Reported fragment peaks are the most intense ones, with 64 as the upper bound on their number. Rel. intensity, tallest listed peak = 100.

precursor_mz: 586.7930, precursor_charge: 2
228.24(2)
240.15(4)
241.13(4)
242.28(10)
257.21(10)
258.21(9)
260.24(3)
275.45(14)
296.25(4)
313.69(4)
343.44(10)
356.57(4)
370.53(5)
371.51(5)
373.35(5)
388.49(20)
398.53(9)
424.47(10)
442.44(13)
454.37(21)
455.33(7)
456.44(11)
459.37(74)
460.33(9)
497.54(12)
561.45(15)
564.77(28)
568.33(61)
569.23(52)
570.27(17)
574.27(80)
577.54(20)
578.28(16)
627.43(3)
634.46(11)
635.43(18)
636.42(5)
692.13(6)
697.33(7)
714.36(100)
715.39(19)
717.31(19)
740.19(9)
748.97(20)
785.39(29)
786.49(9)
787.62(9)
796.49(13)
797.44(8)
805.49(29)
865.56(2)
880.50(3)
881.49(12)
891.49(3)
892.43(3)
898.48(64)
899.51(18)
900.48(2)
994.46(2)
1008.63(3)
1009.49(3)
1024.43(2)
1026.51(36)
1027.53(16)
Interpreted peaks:
m/z 228.24: b2
m/z 257.21: y2-H2O
m/z 459.37: y4
m/z 460.33: y4 13C
m/z 568.33: b5-NH3
m/z 697.33: b6-NH3
m/z 714.36: b6
m/z 715.39: b6 13C
m/z 717.31: y6
m/z 785.39: b7
m/z 786.49: b7 13C
m/z 880.50: b8-H2O
m/z 881.49: b8-NH3
m/z 898.48: b8
m/z 899.51: b8 13C
m/z 1008.63: b9-H2O
m/z 1026.51: b9
m/z 1027.53: b9 13C
Likeliest peptide: LNDLEEALQQ, probability 99%
Mods: none; Formula: C49H81N13O20; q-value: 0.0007; Source protein: Keratin, type II cytoskeletal 2 epidermal (KRT2, P35908); Protein positions: 442-451; Species: Homo sapiens; Neutral mass: 1171.571 Da; Specificity: one end was not made by the enzyme; Order not fixed by the main ion series: L1-N2, D3-L4

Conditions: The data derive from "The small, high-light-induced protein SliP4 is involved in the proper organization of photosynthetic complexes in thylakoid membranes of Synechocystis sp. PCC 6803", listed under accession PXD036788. Taxonomy: Synechocystis sp. PCC 6803. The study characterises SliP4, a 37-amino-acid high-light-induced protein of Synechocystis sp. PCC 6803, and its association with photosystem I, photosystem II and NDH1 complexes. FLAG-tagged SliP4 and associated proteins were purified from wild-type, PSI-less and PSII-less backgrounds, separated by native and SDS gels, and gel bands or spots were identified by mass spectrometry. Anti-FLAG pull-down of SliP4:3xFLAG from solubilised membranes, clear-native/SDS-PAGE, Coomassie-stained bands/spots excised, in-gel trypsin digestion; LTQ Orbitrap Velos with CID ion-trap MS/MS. Protease: trypsin. Instrument = LTQ Orbitrap Velos. Fragment masses are of low resolution, good to about 0.5 m/z.